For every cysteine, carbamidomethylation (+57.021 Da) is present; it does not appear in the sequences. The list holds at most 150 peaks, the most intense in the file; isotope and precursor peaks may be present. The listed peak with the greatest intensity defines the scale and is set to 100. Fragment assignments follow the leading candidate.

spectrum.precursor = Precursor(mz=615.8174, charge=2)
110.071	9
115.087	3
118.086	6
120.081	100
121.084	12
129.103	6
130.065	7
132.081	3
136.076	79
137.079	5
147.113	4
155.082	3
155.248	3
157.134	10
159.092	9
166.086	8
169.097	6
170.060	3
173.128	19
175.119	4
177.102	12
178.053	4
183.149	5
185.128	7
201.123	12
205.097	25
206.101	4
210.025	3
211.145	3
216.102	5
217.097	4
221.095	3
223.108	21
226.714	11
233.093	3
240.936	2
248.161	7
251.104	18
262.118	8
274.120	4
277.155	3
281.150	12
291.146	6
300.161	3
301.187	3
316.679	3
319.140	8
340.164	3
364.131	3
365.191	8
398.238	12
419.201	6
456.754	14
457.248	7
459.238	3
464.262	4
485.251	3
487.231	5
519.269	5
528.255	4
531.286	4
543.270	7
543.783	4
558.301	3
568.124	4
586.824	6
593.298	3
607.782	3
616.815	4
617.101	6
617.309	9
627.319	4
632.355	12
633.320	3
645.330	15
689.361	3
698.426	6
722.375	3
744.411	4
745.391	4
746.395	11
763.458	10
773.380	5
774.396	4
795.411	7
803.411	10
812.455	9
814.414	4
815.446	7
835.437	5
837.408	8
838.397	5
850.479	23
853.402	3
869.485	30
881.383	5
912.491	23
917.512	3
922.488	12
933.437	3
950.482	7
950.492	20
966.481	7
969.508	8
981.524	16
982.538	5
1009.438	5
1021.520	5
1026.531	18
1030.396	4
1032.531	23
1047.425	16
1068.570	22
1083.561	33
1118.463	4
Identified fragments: 118.086 = y(1)+ +V, 281.150 = y(2)+ +Y, 531.286 = y(4)+ +HL, 645.330 = y(5)+ +N, 744.411 = y(6)+ +V, 815.446 = y(7)+ +A, 912.491 = y(8)+ +P, 456.754 = y(8)++, 969.508 = y(9)+ +G, 485.251 = y(9)++, 1026.531 = y(10)+ +G, 1083.561 = y(11)+ +G, 205.097 = b(2)+ +FG, 262.118 = b(3)+ +G, 319.140 = b(4)+ +G, 487.231 = b(6)+ +PA, 837.408 = b(9)+ +VNH, 419.201 = b(9)++, 950.482 = b(10)+ +L, 177.102 = a(2)+, 291.146 = a(4)+, 459.238 = a(6)+, 922.488 = a(10)+, 155.082 = int(GP), 169.097 = int(PA), 277.155 = int(LY), 365.191 = int(NHL), 464.262 = int(VNHL), 519.269 = int(PAVNH), 528.255 = int(NHLY), 632.355 = int(PAVNHL), 110.071 = immonium H, 120.081 = immonium F, 136.076 = immonium Y, 121.084 = immonium F isotope, 137.079 = immonium Y isotope, 206.101 = b(2)+ isotope
Interpretation: FGGGPAVNHLYV
Estimated confidence: near certain
Modifications: none
Monoisotopic mass: 1229.6193 Da
Precursor error: +0.8 ppm
Explained intensity: 47%
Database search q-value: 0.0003
Protein match: Ubiquitin carboxyl-terminal hydrolase 20 (USP20, Q9Y2K6)
Specificity: one end was not made by the enzyme

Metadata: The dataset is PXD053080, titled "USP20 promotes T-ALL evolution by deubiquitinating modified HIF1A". Sample source (organism): Homo sapiens. The study asks which substrates the deubiquitinase USP20 binds in T-cell acute lymphoblastic leukemia, with HIF1A as the candidate. The sample: material: cell lysate immunoprecipitate; genotype: USP20-Flag overexpression; treatment: anti-Flag (USP20-Flag) pull-down. Proteolytic enzyme: trypsin. These spectra were measured on Orbitrap Exploris 480. Fragments with a clear isotope pattern were recalculated as singly charged ions.